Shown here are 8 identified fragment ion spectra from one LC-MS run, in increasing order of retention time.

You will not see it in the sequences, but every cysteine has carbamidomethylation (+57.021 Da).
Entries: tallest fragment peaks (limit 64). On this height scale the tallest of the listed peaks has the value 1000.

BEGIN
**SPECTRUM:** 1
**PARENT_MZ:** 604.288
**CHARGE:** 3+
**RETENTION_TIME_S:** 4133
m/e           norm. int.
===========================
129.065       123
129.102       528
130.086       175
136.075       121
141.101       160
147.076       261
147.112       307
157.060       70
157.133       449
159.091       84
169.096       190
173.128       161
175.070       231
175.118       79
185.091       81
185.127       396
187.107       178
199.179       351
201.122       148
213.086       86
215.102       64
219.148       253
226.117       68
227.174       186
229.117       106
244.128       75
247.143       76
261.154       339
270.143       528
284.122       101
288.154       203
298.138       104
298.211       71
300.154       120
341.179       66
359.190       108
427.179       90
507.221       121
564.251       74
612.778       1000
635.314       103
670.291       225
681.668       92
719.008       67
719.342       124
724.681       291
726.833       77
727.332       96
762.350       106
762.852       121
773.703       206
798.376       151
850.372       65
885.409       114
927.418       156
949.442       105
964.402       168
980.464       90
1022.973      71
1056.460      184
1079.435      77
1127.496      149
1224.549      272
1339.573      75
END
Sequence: SSLALDPAEEYKMDNK
Chance of being right: 99%
Calculated mass: 1809.8455 Da | Cleavages seen: 13 of 15 | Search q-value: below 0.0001 | Protein's organism: Sparus aurata
Fragment matches:
* 129.102 = y(1)-H2O
* 130.086 = y(1)-NH3
* 136.075 = immonium Y
* 141.101 = internal PA-CO
* 147.076 = a(2)
* 147.112 = y(1)
* 157.060 = b(2)-H2O
* 157.133 = internal LA-CO
* 169.096 = internal PA
* 173.128 = internal SL-CO
* 175.070 = b(2)
* 185.091 = internal DP-CO
* 185.127 = internal LA
* 201.122 = internal SL
* 213.086 = internal DP
* 229.117 = internal LD
* 244.128 = y(2)-NH3
* 261.154 = y(2)
* 270.143 = b(3)-H2O
* 284.122 = internal DPA
* 288.154 = b(3)
* 298.138 = internal PAE
* 298.211 = internal LAL
* 300.154 = internal ALD
* 341.179 = b(4)-H2O
* 359.190 = b(4)
* 427.179 = internal PAEE
* 507.221 = y(4)
* 564.251 = y(9) 2+
* 612.778 = y(10) 2+
* 635.314 = y(5)
* 670.291 = y(11) 2+
* 726.833 = y(12) 2+
* 727.332 = y(12) 2+ iso1
* 762.350 = y(13) 2+
* 762.852 = y(13) 2+ iso1
* 798.376 = y(6)
* 927.418 = y(7)
* 1056.460 = y(8)
* 1127.496 = y(9)
* 1224.549 = y(10)
* 1339.573 = y(11)

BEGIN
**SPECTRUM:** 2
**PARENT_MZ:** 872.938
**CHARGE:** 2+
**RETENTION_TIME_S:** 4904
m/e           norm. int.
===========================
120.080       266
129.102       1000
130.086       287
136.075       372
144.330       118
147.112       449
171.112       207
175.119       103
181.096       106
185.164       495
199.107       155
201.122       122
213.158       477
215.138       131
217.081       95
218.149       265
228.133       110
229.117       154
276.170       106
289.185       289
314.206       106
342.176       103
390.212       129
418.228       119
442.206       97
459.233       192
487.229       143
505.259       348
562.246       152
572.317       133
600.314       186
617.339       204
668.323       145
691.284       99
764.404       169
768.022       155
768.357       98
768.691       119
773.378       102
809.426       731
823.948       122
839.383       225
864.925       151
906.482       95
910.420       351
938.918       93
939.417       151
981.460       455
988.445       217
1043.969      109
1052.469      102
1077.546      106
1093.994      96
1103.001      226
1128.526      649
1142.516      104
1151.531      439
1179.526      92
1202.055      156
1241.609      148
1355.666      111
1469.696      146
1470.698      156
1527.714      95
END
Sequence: KFNNLFAAGNYSEAAK
Chance of being right: 99%
Calculated mass: 1743.8580 Da | Cleavages seen: 13 of 15 | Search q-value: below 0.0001 | Protein's organism: Sparus aurata
Fragment matches:
* 120.080 = immonium F
* 129.102 = y(1)-H2O
* 130.086 = y(1)-NH3
* 136.075 = immonium Y
* 147.112 = y(1)
* 201.122 = y(2)-NH3
* 217.081 = internal SE
* 218.149 = y(2)
* 228.133 = internal NL
* 276.170 = b(2)
* 289.185 = y(3)
* 342.176 = internal NNL
* 390.212 = b(3)
* 418.228 = y(4)
* 487.229 = b(4)-NH3
* 505.259 = y(5)
* 600.314 = b(5)-NH3
* 617.339 = b(5)
* 668.323 = y(6)
* 764.404 = b(6)
* 839.383 = y(8)
* 906.482 = b(8)
* 910.420 = y(9)
* 981.460 = y(10)
* 1077.546 = b(10)
* 1128.526 = y(11)
* 1241.609 = y(12)
* 1469.696 = y(14)
* 1470.698 = y(14) iso1
* 1527.714 = b(14)

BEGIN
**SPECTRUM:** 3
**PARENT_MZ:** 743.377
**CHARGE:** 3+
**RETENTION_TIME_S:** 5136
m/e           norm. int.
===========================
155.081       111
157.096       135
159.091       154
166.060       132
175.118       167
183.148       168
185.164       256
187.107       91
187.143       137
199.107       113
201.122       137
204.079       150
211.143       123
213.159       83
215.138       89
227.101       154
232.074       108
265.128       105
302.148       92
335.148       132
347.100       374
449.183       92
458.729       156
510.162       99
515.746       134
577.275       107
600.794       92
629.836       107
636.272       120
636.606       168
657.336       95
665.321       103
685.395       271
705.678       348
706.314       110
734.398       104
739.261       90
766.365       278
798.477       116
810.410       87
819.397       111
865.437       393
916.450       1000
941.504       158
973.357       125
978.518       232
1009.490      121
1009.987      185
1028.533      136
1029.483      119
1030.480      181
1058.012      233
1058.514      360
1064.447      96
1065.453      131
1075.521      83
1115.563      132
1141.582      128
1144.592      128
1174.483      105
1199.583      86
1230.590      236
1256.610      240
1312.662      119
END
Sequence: IPDLDRNVCTKPLEIECR
Chance of being right: 90%
Calculated mass: 2227.1089 Da | Cleavages seen: 8 of 17 | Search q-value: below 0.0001
Fragment matches:
* 175.118 = y(1)
* 183.148 = a(2)
* 211.143 = b(2)
* 335.148 = y(2)
* 458.729 = y(7) 2+
* 577.275 = y(4)
* 705.678 = y(17) 3+
* 706.314 = y(5)
* 819.397 = y(6)
* 916.450 = y(7)
* 1009.490 = y(16) 2+
* 1009.987 = y(16) 2+ iso1
* 1058.012 = y(17) 2+
* 1058.514 = y(17) 2+ iso1
* 1312.662 = b(11)

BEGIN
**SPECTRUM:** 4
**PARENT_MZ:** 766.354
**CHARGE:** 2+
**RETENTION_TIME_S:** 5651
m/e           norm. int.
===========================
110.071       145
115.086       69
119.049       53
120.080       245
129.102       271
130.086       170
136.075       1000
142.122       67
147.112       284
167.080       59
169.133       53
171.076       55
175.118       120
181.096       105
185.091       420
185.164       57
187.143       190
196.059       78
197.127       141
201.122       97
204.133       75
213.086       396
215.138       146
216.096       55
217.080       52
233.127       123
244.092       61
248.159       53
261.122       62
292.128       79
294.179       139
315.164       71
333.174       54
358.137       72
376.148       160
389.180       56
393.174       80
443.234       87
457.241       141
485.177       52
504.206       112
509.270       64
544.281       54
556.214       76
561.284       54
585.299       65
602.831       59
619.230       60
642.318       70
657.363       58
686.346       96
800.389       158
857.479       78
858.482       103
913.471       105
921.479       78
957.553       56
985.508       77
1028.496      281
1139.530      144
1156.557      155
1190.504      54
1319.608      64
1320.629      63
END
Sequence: DPYQDINTQYFK
Chance of being right: 99%
Calculated mass: 1530.6991 Da | Cleavages seen: 10 of 11 | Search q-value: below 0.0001 | Protein's organism: Sparus aurata
Fragment matches:
* 120.080 = immonium F
* 129.102 = y(1)-H2O
* 130.086 = y(1)-NH3
* 136.075 = immonium Y
* 147.112 = y(1)
* 185.091 = a(2)
* 213.086 = b(2)
* 216.096 = internal NT
* 233.127 = internal PY-CO
* 244.092 = internal QD
* 261.122 = internal PY
* 292.128 = internal YQ
* 294.179 = y(2)
* 358.137 = b(3)-H2O
* 376.148 = b(3)
* 389.180 = internal PYQ
* 393.174 = internal TQY
* 457.241 = y(3)
* 504.206 = b(4)
* 585.299 = y(4)
* 619.230 = b(5)
* 686.346 = y(5)
* 800.389 = y(6)
* 913.471 = y(7)
* 1028.496 = y(8)
* 1139.530 = y(9)-NH3
* 1156.557 = y(9)
* 1319.608 = y(10)

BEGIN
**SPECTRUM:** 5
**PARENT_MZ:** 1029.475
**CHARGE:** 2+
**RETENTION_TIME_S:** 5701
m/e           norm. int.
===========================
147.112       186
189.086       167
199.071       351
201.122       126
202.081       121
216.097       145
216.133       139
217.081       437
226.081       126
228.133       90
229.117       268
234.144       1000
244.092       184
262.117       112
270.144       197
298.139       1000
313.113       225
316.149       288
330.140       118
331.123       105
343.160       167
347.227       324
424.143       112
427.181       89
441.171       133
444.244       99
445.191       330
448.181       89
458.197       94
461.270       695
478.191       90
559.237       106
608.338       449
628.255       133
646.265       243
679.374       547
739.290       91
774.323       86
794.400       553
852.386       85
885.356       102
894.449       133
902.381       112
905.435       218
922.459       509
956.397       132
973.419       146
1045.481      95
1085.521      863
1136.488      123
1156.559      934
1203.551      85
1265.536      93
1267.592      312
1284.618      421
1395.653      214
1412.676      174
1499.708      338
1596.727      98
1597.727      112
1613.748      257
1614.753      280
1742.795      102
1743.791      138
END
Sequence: DTVENSQQAYQDAFNISK
Chance of being right: 99%
Calculated mass: 2056.9338 Da | Cleavages seen: 16 of 17 | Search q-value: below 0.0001 | Protein's organism: Sparus aurata
Fragment matches:
* 147.112 = y(1)
* 189.086 = a(2)
* 199.071 = b(2)-H2O
* 201.122 = internal TV
* 202.081 = internal NS
* 216.097 = internal SQ
* 216.133 = y(2)-H2O
* 217.081 = b(2)
* 226.081 = internal EN-H2O
* 228.133 = internal NI
* 229.117 = internal VE
* 234.144 = y(2)
* 244.092 = internal EN
* 262.117 = internal FN
* 298.139 = b(3)-H2O
* 313.113 = internal ENS-H2O
* 316.149 = b(3)
* 330.140 = internal NSQ
* 331.123 = internal ENS
* 343.160 = internal VEN
* 347.227 = y(3)
* 427.181 = b(4)-H2O
* 444.244 = y(4)-NH3
* 445.191 = b(4)
* 448.181 = internal DAFN
* 458.197 = internal NSQQ
* 461.270 = y(4)
* 478.191 = internal AYQD
* 559.237 = b(5)
* 608.338 = y(5)
* 628.255 = b(6)-H2O
* 646.265 = b(6)
* 679.374 = y(6)
* 774.323 = b(7)
* 794.400 = y(7)
* 885.356 = b(8)-NH3
* 902.381 = b(8)
* 905.435 = y(8)-NH3
* 922.459 = y(8)
* 956.397 = b(9)-NH3
* 973.419 = b(9)
* 1085.521 = y(9)
* 1136.488 = b(10)
* 1156.559 = y(10)
* 1267.592 = y(11)-NH3
* 1284.618 = y(11)
* 1395.653 = y(12)-NH3
* 1412.676 = y(12)
* 1499.708 = y(13)
* 1596.727 = y(14)-NH3
* 1597.727 = y(14)-NH3 iso1
* 1613.748 = y(14)
* 1614.753 = y(14) iso1
* 1742.795 = y(15)
* 1743.791 = y(15) iso1

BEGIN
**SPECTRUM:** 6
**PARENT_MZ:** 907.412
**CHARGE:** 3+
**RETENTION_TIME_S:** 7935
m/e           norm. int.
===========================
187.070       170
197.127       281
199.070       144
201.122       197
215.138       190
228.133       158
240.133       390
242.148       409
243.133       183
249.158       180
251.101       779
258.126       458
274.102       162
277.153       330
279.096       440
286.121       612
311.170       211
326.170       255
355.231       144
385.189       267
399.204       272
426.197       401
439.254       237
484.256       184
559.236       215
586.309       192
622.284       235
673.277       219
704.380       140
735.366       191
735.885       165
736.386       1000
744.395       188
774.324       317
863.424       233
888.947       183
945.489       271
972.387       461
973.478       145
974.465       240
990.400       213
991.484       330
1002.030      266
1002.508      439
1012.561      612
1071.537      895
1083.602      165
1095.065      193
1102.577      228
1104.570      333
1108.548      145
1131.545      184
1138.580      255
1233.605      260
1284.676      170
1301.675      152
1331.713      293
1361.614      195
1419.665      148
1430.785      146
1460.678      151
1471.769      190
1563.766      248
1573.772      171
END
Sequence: (+42.01)-PM(+15.99)LCGGTSEPAAADAEIQQLCDTVK
Chance of being right: 90%
Calculated mass: 2719.2139 Da | Cleavages seen: 7 of 24 | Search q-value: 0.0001 | Protein's organism: Sparus aurata
Fragment matches:
* 622.284 = y(5)
* 735.366 = y(6)
* 863.424 = y(7)
* 974.465 = y(8)-NH3
* 991.484 = y(8)
* 1104.570 = y(9)
* 1233.605 = y(10)
* 1419.665 = y(12)

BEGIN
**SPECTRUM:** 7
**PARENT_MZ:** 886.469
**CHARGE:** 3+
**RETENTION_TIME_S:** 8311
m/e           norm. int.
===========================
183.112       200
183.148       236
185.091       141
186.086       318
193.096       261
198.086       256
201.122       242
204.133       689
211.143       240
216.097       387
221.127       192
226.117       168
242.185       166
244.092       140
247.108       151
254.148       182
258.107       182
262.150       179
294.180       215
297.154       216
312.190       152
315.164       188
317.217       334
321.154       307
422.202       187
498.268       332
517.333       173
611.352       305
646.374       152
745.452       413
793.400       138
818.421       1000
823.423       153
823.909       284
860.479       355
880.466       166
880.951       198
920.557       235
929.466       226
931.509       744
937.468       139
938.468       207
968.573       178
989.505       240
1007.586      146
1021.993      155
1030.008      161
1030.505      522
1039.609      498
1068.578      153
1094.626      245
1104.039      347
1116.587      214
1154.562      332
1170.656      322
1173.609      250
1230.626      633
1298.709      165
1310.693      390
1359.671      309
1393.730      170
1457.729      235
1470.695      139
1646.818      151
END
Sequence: KLPLTSLSQAMQEGGGQLGDESLIGK
Chance of being right: 99%
Calculated mass: 2656.3742 Da | Cleavages seen: 14 of 25 | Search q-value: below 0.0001 | Protein's organism: Sparus aurata
Fragment matches:
* 204.133 = y(2)
* 242.185 = b(2)
* 244.092 = internal EGG
* 312.190 = b(6)-NH3 2+
* 317.217 = y(3)
* 517.333 = y(5)
* 646.374 = y(6)
* 818.421 = y(8)
* 880.466 = parent-H2O 3+
* 931.509 = y(9)
* 968.573 = b(9)
* 1039.609 = b(10)
* 1116.587 = y(11)
* 1170.656 = b(11)
* 1173.609 = y(12)
* 1230.626 = y(13)
* 1298.709 = b(12)
* 1359.671 = y(14)
* 1470.695 = y(15)-NH3

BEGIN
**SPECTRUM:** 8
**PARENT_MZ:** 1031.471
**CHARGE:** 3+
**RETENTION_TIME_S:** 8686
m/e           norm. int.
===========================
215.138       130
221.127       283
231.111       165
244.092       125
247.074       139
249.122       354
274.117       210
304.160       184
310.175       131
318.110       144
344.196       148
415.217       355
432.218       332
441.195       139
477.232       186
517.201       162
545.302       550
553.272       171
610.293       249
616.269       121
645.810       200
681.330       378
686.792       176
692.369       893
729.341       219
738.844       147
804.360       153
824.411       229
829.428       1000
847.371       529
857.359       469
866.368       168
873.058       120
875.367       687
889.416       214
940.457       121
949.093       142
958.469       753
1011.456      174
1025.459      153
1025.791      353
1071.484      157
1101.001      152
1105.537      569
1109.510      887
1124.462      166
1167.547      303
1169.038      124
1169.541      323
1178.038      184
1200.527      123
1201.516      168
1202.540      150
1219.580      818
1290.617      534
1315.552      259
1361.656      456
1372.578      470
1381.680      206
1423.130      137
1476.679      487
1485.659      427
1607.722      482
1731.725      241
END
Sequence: FTLDCTHPVEDGIMDAANFEHFLQER
Chance of being right: 99%
Calculated mass: 3091.3804 Da | Cleavages seen: 20 of 25 | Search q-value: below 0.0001
Fragment matches:
* 215.138 = internal TL
* 221.127 = a(2)
* 231.111 = b(2)-H2O
* 247.074 = internal MD
* 249.122 = b(2)
* 304.160 = y(2)
* 318.110 = internal MDA
* 344.196 = b(3)-H2O
* 415.217 = y(6) 2+
* 432.218 = y(3)
* 441.195 = internal PVED
* 477.232 = b(4)
* 545.302 = y(4)
* 553.272 = y(8) 2+
* 610.293 = y(9) 2+
* 645.810 = y(10) 2+
* 681.330 = y(11) 2+
* 686.792 = b(12) 2+
* 692.369 = y(5)
* 738.844 = y(12) 2+
* 804.360 = y(13) 2+
* 829.428 = y(6)
* 847.371 = a(7)
* 857.359 = b(7)-H2O
* 866.368 = b(15) 2+
* 875.367 = b(7)
* 889.416 = y(15) 2+
* 940.457 = y(7)-H2O
* 958.469 = y(7)
* 1011.456 = y(17) 2+
* 1025.459 = parent-H2O 3+
* 1025.791 = parent-NH3 3+
* 1071.484 = b(9)
* 1101.001 = y(19)-NH3 2+
* 1105.537 = y(8)
* 1109.510 = y(19) 2+
* 1169.038 = y(20)-H2O 2+
* 1169.541 = y(20)-H2O 2+ iso1
* 1178.038 = y(20) 2+
* 1200.527 = b(10)
* 1219.580 = y(9)
* 1290.617 = y(10)
* 1315.552 = b(11)
* 1361.656 = y(11)
* 1372.578 = b(12)
* 1476.679 = y(12)
* 1485.659 = b(13)
* 1607.722 = y(13)
* 1731.725 = b(15)

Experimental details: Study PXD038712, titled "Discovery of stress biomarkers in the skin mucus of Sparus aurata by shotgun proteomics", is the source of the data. The sample was taken from Sparus aurata. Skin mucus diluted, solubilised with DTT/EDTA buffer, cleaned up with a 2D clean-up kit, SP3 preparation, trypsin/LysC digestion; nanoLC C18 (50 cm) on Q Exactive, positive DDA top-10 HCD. The sample: material: skin mucus; treatment: hypoxia. Proteolytic enzyme: trypsin. Instrument for these spectra: Q Exactive.